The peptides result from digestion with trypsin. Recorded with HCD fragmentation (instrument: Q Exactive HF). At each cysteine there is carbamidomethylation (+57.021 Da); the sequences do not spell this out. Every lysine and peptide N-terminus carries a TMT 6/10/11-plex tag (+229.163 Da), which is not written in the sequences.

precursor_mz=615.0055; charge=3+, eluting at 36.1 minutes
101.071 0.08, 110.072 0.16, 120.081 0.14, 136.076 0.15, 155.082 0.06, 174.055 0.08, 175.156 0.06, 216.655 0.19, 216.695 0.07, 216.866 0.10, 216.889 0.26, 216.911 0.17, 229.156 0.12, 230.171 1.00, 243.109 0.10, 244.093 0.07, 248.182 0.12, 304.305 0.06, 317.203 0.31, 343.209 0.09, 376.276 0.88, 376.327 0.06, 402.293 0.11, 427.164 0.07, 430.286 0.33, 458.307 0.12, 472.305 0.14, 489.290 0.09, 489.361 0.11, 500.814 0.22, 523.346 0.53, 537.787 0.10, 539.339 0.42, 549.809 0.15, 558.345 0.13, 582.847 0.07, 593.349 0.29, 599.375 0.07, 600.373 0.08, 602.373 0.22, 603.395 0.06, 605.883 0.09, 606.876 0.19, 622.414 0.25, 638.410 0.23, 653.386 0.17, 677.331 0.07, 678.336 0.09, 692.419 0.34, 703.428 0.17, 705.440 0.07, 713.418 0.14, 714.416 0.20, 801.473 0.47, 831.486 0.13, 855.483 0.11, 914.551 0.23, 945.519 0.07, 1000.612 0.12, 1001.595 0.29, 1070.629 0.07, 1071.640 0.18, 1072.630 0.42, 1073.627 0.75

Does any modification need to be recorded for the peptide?
Yes. Mods: oxidation on M9.

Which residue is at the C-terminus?
It is lysine (K).

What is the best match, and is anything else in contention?
1. TGTLTQNEM[Oxidation]VFK (99%)

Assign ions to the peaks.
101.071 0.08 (immonium Q), 110.072 0.16 (unassigned), 120.081 0.14 (immonium F), 136.076 0.15 (unassigned), 155.082 0.06 (unassigned), 174.055 0.08 (unassigned), 175.156 0.06 (unassigned), 216.655 0.19 (unassigned), 216.695 0.07 (unassigned), 216.866 0.10 (unassigned), 216.889 0.26 (unassigned), 216.911 0.17 (unassigned), 229.156 0.12 (unassigned), 230.171 1.00 (cleaved tag), 243.109 0.10 (unassigned), 244.093 0.07 (unassigned), 248.182 0.12 (unassigned), 304.305 0.06 (unassigned), 317.203 0.31 (unassigned), 343.209 0.09 (unassigned), 376.276 0.88 (y1), 376.327 0.06 (unassigned), 402.293 0.11 (unassigned), 427.164 0.07 (unassigned), 430.286 0.33 (unassigned), 458.307 0.12 (unassigned), 472.305 0.14 (unassigned), 489.290 0.09 (b3), 489.361 0.11 (unassigned), 500.814 0.22 (unassigned), 523.346 0.53 (y2), 537.787 0.10 (unassigned), 539.339 0.42 (unassigned), 549.809 0.15 (unassigned), 558.345 0.13 (unassigned), 582.847 0.07 (unassigned), 593.349 0.29 (unassigned), 599.375 0.07 (unassigned), 600.373 0.08 (unassigned), 602.373 0.22 (b4), 603.395 0.06 (unassigned), 605.883 0.09 (unassigned), 606.876 0.19 (unassigned), 622.414 0.25 (y3), 638.410 0.23 (unassigned), 653.386 0.17 (unassigned), 677.331 0.07 (unassigned), 678.336 0.09 (unassigned), 692.419 0.34 (unassigned), 703.428 0.17 (b5), 705.440 0.07 (unassigned), 713.418 0.14 (unassigned), 714.416 0.20 (unassigned), 801.473 0.47 (unassigned), 831.486 0.13 (b6), 855.483 0.11 (unassigned), 914.551 0.23 (unassigned), 945.519 0.07 (b7), 1000.612 0.12 (unassigned), 1001.595 0.29 (unassigned), 1070.629 0.07 (unassigned), 1071.640 0.18 (unassigned), 1072.630 0.42 (unassigned), 1073.627 0.75 (unassigned)

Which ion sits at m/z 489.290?
At m/z 489.290: b3, corresponding to the first 3 residues (TGT), charge 1+.

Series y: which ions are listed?
y1, y2 and y3.